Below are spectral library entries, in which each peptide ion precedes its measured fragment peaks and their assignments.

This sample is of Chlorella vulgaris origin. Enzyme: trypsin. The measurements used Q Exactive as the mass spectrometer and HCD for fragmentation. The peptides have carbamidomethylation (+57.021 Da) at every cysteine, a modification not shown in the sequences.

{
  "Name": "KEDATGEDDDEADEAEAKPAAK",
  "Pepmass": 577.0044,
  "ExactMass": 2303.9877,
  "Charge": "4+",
  "peakList": [[102.055,82,"E immonium"],[129.102,86,"y1-H2O+"],[130.086,35,"y1-NH3+"],[131.081,17,"int. TG-CO"],[141.066,17,"int. TG-H2O"],[147.113,63,"y1+"],[159.076,38,"int. TG"],[185.056,24],[187.071,52,"int. DA"],[217.082,26,"int. ED-CO"],[231.061,31,"int. DD"],[240.134,26,"b2-H2O+"],[245.076,54,"int. ED"],[246.181,29],[279.134,21],[298.104,17,"int. EDA-H2O"],[316.113,35,"int. EDA"],[386.240,95,"y4+"],[393.229,20,"y8++"],[444.210,22,"b4+"],[448.746,17,"y9-H2O++"],[457.750,19,"y9++"],[514.334,18,"y5+"],[515.264,29,"y10++"],[518.258,16],[527.247,26,"b5-H2O+"],[545.260,41,"b5+"],[550.782,57,"y11++"],[553.778,100],[559.302,23],[585.370,33,"y6+"],[602.282,26,"b6+"],[615.300,21,"y12++"],[672.816,18,"y13++"],[714.420,27,"y7+"],[731.320,30,"b7+"],[785.451,36,"y8+"],[787.846,16,"y15++"],[846.352,17,"b8+"],[1029.523,20,"y10+"]]
}
Chance of being right: 0.99

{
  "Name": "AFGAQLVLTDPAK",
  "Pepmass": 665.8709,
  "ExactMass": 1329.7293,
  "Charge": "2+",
  "peakList": [[101.071,25,"Q immonium"],[102.055,11],[110.071,9],[120.081,100,"F immonium"],[129.066,14,"int. GA"],[129.102,28,"y1-H2O+"],[130.086,13,"y1-NH3+"],[136.076,21],[141.102,14,"int. PA-CO"],[143.118,75],[147.113,25,"y1+"],[169.097,17,"int. PA"],[175.119,22],[183.113,9],[185.165,19,"int. LV-CO"],[191.118,49,"a2+"],[200.102,11,"int. AQ"],[200.138,12,"y2-H2O+"],[201.124,10,"y2-NH3+"],[213.159,13,"int. LV"],[219.113,22,"b2+"],[228.134,11],[251.068,39],[256.202,59],[257.126,14,"int. GAQ"],[276.134,45,"b3+"],[315.202,66,"y3+"],[430.230,14,"y4+"],[504.202,12],[505.202,24],[531.279,20,"y5+"],[584.732,9],[585.229,9],[586.229,19],[644.362,35,"y6+"],[743.431,35,"y7+"],[856.514,24,"y8+"],[877.462,9],[1045.563,72],[1112.636,19,"y11+"]]
}
Chance of being right: 0.99

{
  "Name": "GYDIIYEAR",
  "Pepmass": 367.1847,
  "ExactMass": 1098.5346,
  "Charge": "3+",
  "peakList": [[102.055,7,"E immonium"],[107.049,4],[112.087,4,"R-NH3 immonium"],[114.066,4],[115.087,4],[116.071,5],[119.049,9],[120.081,15],[129.102,11],[132.081,9],[136.076,100,"Y immonium"],[143.118,5],[147.044,5],[147.113,4],[158.092,14,"y1-NH3+"],[175.119,32,"y1+"],[177.102,28],[183.113,4],[184.073,6],[187.107,5],[193.097,39,"a2+"],[201.123,23],[212.103,4],[221.092,23,"b2+"],[229.129,5,"y2-NH3+"],[246.156,42,"y2+"],[248.138,7],[251.068,5],[265.118,5,"int. YE-CO"],[279.097,5,"int. YD"],[293.113,4,"int. YE"],[336.119,49,"b3+"],[357.187,6,"y3-H2O+"],[375.198,30,"y3+"],[421.208,4,"a4+"],[449.199,5,"b4+"],[458.308,17],[529.344,12],[538.261,33,"y4+"],[651.348,6,"y5+"]]
}
Chance of being right: 0.99

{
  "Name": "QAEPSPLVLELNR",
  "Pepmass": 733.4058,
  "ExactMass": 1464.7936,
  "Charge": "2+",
  "peakList": [[101.071,18,"a1+"],[102.055,29,"E immonium"],[120.081,41],[129.102,42],[136.076,40],[143.118,16],[147.112,17],[155.081,28],[157.097,20,"int. PS-CO"],[172.109,18,"a2+"],[175.119,26,"y1+"],[182.093,27,"b2-H2O+"],[183.077,27,"b2-NH3+"],[183.149,17,"int. PL-CO"],[185.092,23,"int. PS"],[187.072,17],[187.144,17],[200.103,46,"b2+"],[200.139,79,"int. LN-CO"],[201.123,17],[211.144,21,"int. PL"],[215.138,18],[227.103,16,"int. EP"],[228.134,31,"int. LN"],[251.068,27],[311.135,32,"b3-H2O+"],[329.145,38,"b3+"],[477.290,20,"y8++"],[572.227,17],[599.251,15],[644.369,33,"y5+"],[652.264,16],[652.766,19],[653.260,27],[724.399,24,"prec-H2O++"],[743.445,24,"y6+"],[936.461,15],[953.580,36,"y8+"],[1019.497,28],[1137.664,100,"y10+"]]
}
Chance of being right: 0.99